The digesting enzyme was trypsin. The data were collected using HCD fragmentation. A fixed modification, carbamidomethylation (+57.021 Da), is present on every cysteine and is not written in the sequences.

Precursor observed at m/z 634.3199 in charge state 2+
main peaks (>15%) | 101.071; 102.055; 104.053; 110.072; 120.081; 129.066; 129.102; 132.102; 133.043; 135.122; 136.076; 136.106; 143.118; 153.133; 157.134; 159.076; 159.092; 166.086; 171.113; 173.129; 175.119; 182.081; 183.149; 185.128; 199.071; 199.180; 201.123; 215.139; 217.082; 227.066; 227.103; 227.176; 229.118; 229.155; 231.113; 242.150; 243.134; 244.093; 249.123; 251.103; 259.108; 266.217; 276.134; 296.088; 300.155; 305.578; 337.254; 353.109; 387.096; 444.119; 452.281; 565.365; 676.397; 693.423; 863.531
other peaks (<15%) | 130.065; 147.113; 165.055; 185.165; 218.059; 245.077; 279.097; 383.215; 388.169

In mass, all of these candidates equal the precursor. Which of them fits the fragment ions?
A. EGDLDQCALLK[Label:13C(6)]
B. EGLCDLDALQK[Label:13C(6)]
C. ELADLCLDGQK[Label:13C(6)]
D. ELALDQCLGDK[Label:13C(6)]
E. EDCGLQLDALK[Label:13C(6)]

Option E.

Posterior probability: 99%
Ion assignments:
101.071  immonium Q
135.122  y1-H2O
133.043  immonium C(cam)
153.133  y1
863.531  y8
693.423  y6
565.365  y5
102.055  a1
227.066  b2-H2O
444.119  b4-H2O
452.281  y4
337.254  y3
676.397  y6-NH3
300.155  LDA internal
136.106  y1-NH3
387.096  b3-H2O
266.217  y2
217.082  a2
245.077  b2